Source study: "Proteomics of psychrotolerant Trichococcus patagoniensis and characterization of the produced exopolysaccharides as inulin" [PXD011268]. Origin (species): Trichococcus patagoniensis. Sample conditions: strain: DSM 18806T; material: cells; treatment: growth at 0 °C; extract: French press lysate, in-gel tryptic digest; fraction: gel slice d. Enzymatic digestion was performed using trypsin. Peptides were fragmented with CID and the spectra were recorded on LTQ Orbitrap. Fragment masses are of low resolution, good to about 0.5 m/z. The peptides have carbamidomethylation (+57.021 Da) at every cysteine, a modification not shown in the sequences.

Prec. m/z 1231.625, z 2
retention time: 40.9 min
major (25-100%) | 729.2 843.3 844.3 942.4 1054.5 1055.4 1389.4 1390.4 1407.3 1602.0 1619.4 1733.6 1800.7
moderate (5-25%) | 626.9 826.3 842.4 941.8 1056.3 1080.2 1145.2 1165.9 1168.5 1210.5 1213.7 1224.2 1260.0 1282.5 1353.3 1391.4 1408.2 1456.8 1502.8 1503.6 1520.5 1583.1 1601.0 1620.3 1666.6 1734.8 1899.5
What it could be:
1) QLYGTVSECAANILVNPADAEVK - fairly high
Modified residues: only the fixed ones
Chemical formula: C106H172N28O37S
Share of listed intensity explained: 70%
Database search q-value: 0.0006
Protein match: Putative membrane-anchored protein (C8U37_1138, A0A2T5III2)
Position in protein: 69-91
Species: Trichococcus patagoniensis
Observed mass: 2461.235 Da
Order not fixed by the main ion series: Q1-T5, S7-A10, P17-K23
What each peak is: 729.2 y7+, 843.3 y8+, 844.3 y8+ M+1, 942.4 y9+, 1055.4 y10+, 1056.3 y10+ M+1, 1168.5 y11+, 1282.5 y12+, 1353.3 y13+, 1389.4 b13-H2O+, 1390.4 b13-NH3+, 1391.4 b13-NH3+ M+1, 1407.3 b13+, 1408.2 b13+ M+1, 1503.6 b14-NH3+, 1520.5 b14+, 1619.4 b15+, 1620.3 b15+ M+1, 1733.6 b16+, 1800.7 y17+, 1899.5 y18+